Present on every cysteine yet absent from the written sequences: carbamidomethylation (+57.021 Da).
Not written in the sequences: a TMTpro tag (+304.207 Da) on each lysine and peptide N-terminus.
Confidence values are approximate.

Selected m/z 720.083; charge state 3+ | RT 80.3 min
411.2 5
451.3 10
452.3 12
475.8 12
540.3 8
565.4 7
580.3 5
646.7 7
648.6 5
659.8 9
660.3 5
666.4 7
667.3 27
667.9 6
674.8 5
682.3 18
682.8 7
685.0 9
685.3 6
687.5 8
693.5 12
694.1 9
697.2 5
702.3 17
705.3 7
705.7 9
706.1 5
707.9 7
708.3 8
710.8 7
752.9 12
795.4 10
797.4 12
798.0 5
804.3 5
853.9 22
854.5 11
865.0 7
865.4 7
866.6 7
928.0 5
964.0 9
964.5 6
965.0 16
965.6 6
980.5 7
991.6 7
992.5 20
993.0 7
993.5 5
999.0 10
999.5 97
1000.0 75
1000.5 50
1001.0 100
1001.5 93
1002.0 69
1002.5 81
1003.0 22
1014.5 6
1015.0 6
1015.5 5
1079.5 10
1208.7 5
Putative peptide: FLTEANVEELTKR [90%]
PTMs: only the fixed ones | Chemical formula: C84[13C]14H162N20[15N]4O29 | Calculated monoisotopic mass: 2157.2291 Da | Explained intensity: 17% | Bond coverage: 10 of 12 | From protein: Aspartate--tRNA ligase (aspS, A0A291QBJ1) | Residues: 368-380 | Organism: Streptomyces formicae | Observed mass: 2157.227 Da | Order not shown by the fragments: V7-E8, T11-K12
Labelled peaks: {"411.2": "y4++", "452.3": "b1", "475.8": "y5++", "540.3": "y6++ or b7++", "565.4": "b2", "646.7": "y8++", "666.4": "b3", "682.3": "y9++", "708.3": "y3", "795.4": "b4", "797.4": "y11++", "853.9": "y12++", "866.6": "b5", "980.5": "b6", "992.5": "b12++", "1079.5": "b7 or y6", "1208.7": "b8"}

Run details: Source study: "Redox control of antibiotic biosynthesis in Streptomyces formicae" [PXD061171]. Source organism: Streptomyces formicae. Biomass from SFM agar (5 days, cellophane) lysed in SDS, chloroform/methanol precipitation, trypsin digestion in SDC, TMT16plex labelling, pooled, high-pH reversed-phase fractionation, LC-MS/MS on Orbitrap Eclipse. Conditions of this sample: material: whole-cell biomass; medium: SFM agar; time: 5 days growth. The digestion used trypsin. Precursors were fragmented using CID; instrument: Orbitrap Eclipse. Low-resolution MS/MS; allow 0.5 m/z on fragment masses.